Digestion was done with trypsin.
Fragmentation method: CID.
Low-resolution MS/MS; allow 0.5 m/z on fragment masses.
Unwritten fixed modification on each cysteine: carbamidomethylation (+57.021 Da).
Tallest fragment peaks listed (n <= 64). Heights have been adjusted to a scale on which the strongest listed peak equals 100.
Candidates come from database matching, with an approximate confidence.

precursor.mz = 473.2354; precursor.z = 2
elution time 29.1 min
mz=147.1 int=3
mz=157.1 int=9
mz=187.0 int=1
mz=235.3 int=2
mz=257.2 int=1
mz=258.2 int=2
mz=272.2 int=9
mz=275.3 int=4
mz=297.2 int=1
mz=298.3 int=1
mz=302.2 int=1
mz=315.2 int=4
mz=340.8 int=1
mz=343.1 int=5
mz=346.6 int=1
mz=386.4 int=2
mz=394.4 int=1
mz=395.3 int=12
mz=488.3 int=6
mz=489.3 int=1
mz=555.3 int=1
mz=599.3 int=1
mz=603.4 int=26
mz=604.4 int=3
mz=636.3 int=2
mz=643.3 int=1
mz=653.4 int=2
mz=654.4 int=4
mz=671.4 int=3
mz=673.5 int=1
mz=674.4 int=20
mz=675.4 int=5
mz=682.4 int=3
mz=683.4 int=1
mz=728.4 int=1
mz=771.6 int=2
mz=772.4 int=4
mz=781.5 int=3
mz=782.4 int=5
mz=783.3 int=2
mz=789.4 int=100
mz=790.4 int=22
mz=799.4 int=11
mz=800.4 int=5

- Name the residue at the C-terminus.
  Lysine (K).

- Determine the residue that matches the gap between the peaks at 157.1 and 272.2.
  It works out to 115.1, which fits aspartate (D) (residue mass 115.0).

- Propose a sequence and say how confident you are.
  GVDADNVQK (prob. 99%)

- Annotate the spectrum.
  789.4 is y7; 603.4 is y5; 790.4 is y7+i; 674.4 is y6; 395.3 is y7^2; 799.4 is b8; 157.1 is b2; 272.2 is b3; 488.3 is y4; 343.1 is b4; 675.4 is y6+i; 800.4 is b8+i; 782.4 is b8-NH3; 315.2 is a4; 772.4 is y7-NH3; 654.4 is b7-NH3; 275.3 is y2; 604.4 is y5+i; 671.4 is b7; 147.1 is y1; 781.5 is b8-H2O; 258.2 is y2-NH3; 783.3 is b8-NH3+i; 489.3 is y4+i

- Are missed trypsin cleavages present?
  Zero missed sites.

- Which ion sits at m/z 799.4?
  The ion observed at m/z 799.4 is b8. It represents the first 8 residues (GVDADNVQ), charge 1+.